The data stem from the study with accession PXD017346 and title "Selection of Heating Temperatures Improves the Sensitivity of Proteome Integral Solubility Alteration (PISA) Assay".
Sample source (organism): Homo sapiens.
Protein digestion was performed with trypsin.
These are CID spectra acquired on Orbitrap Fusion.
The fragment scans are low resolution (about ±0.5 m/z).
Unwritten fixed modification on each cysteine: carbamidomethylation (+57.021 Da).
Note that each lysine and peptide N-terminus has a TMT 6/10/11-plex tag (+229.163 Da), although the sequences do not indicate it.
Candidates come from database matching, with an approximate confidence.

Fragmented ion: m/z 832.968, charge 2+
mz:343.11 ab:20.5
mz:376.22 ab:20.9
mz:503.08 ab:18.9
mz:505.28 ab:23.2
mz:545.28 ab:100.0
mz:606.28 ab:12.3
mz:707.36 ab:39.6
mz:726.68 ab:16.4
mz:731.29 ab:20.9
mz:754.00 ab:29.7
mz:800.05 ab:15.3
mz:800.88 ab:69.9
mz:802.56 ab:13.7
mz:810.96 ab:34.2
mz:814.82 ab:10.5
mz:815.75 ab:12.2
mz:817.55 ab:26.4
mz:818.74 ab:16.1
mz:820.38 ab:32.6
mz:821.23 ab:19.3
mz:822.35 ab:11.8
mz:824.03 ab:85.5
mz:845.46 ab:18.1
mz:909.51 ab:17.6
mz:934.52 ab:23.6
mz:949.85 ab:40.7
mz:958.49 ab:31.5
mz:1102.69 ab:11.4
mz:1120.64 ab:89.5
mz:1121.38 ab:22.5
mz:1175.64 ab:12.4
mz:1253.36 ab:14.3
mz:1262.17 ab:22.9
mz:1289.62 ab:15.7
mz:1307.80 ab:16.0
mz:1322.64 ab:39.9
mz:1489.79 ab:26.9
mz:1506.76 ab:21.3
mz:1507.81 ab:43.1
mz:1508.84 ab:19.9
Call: ISDWNLTTEK (confidence 99%)
PTMs: only the fixed ones | Molecular formula: C69[13C]8H123N15[15N]2O23 | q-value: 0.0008 | Protein match: Eukaryotic translation initiation factor 3 subunit M (EIF3M, Q7L2H7) | Location: 151-160 | Organism: Homo sapiens | Termini: one end was not made by the enzyme
Marked peaks: 376.22 [y1], 505.28 [y2], 606.28 [y3], 707.36 [y4], 820.38 [y5], 934.52 [y6], 1120.64 [y7], 1322.64 [y9], 343.11 [b1], 545.28 [b3], 731.29 [b4], 845.46 [b5], 958.49 [b6], 1289.62 [b9], 824.03 [precursor-H2O²⁺], 821.23 [y5 M+1]